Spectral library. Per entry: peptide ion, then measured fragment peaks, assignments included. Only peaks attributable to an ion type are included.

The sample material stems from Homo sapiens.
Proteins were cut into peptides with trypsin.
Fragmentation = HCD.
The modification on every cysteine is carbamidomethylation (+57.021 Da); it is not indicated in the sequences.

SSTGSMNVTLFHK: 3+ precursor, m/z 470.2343
104.053/33 M immonium
110.072/51 H immonium
120.081/26 F immonium
129.103/12 y1-H2O
147.077/71 a2
147.113/14 y1
159.077/14 int TG
175.072/43 b2
228.098/7 int STG-H2O
246.109/11 int STG
258.109/9 b3-H2O
266.161/15 y2-H2O
284.172/32 y2
285.135/14 int FH
431.240/33 y3
495.266/8 y8 2+
538.782/12 y9 2+
544.325/38 y4
567.293/29 y10 2+
608.811/7 y11-H2O 2+
617.817/26 y11 2+
645.373/100 y5
744.441/31 y6
858.485/35 y7
989.521/7 y8
Probability: 0.99